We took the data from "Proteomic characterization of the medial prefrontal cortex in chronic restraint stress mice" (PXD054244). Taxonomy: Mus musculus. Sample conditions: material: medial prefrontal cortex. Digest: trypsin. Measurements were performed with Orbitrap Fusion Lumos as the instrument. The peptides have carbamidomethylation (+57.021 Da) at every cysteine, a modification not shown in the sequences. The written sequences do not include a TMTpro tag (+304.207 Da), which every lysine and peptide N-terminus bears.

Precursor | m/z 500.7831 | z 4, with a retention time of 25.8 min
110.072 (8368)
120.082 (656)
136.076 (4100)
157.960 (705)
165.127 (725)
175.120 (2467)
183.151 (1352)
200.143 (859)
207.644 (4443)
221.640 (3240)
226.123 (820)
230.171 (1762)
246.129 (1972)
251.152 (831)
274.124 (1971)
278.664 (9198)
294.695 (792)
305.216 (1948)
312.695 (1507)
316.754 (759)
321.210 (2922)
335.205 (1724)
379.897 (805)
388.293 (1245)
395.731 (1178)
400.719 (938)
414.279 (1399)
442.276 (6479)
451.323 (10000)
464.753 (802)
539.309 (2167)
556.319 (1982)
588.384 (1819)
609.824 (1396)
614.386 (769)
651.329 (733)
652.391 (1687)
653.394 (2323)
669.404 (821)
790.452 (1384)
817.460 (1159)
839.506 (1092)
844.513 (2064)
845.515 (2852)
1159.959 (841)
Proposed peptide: HNIICLQNDHK
Estimated probability: 0.99
Competing matches: nothing close
Theoretical neutral mass: 1999.0919 Da
Explained intensity: 56%
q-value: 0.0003
Protein: 26S proteasome non-ATPase regulatory subunit 9 (Psmd9, Q9CR00)
Position in protein: 77-87
Measured neutral mass: 1999.103 Da
Labelled peaks: 110.072 (Imm-H); 221.640 (b1(2+)); 246.129 (IC-28 internal); 274.124 (IC internal); 278.664 (b2(2+)); 294.695 (y2(2+)); 305.216 (cleaved tag); 335.205 (b3(2+)); 400.719 (y4-17(2+)); 414.279 (a1); 442.276 (b1); 451.323 (y1); 556.319 (b2); 588.384 (y2); 609.824 (y7(2+)); 669.404 (b3); 817.460 (y4)